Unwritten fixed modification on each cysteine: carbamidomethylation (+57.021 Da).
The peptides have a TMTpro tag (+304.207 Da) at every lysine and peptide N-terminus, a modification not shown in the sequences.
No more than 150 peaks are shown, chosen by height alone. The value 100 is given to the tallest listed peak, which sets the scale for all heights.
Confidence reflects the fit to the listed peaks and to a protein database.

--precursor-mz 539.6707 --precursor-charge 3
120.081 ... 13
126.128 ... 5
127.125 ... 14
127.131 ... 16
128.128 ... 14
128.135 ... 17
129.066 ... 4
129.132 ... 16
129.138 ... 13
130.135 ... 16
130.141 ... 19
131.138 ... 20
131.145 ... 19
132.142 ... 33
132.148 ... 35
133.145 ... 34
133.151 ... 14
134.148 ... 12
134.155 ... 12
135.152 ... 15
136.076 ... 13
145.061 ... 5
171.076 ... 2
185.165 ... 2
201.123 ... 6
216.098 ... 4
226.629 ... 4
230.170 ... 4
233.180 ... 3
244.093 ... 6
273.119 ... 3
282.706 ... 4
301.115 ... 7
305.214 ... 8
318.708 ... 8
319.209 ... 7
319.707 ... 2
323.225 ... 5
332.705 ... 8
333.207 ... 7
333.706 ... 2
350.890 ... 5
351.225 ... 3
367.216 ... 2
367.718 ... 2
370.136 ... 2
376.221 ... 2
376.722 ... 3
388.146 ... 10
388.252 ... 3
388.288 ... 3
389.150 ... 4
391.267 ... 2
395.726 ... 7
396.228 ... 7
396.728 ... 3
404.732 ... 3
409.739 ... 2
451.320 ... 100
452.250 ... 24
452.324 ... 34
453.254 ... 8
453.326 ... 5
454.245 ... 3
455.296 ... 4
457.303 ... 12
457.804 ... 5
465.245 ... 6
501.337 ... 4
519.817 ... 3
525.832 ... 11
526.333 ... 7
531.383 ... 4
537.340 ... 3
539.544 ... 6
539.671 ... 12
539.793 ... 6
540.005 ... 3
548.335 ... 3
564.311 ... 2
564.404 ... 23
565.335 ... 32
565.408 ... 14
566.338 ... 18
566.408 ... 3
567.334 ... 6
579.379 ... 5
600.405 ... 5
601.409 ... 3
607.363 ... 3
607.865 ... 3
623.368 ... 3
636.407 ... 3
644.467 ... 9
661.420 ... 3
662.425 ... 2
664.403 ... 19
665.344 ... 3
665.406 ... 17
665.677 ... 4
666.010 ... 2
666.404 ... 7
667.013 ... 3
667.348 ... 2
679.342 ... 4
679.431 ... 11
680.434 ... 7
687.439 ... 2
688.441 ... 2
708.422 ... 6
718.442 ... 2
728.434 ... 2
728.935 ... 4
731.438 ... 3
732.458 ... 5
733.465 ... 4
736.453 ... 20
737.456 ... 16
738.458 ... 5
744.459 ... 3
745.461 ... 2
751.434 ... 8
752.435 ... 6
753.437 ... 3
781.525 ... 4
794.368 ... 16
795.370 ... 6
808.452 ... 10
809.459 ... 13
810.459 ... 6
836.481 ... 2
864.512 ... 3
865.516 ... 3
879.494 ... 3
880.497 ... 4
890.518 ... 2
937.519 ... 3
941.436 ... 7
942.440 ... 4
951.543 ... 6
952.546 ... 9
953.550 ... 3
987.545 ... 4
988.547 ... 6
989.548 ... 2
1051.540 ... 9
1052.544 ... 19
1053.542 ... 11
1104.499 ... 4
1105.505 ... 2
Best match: LLLHQEGAK
Probability: 0.99
Molecular formula: C61[13C]14H127N15[15N]4O19; Calculated monoisotopic mass: 1615.9907 Da; Error: -0.2 ppm; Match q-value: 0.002; Protein match: Catenin beta-1 (Ctnnb1, Q02248); Protein's organism: Mus musculus; Termini: one end was not made by the enzyme
Fragment assignments: 451.320 = y(1), 132.148 = tag reporter, 133.145 = tag reporter, 452.324 = y(1) iso1, 132.142 = tag reporter, 131.138 = tag reporter, 131.145 = tag reporter, 130.141 = tag reporter, 128.135 = tag reporter, 130.135 = tag reporter, 129.132 = tag reporter, 127.131 = tag reporter, 135.152 = tag reporter, 133.151 = tag reporter, 127.125 = tag reporter, 128.128 = tag reporter, 129.138 = tag reporter, 134.148 = tag reporter, 539.671 = p^3, 134.155 = tag reporter, 644.467 = b(3), 305.214 = intact tag, 708.422 = y(4), 579.379 = y(3), 453.326 = y(1) iso2, 126.128 = tag reporter, 531.383 = b(2), 455.296 = b(5)^2, 781.525 = b(4), 540.005 = p^3 iso1, 519.817 = b(6)^2, 391.267 = b(4)^2, 836.481 = y(5), 409.739 = y(5)-18^2

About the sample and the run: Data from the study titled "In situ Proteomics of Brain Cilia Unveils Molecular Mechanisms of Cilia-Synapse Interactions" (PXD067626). Material from Mus musculus was analysed. Digestion: trypsin. The spectra were recorded with HCD fragmentation.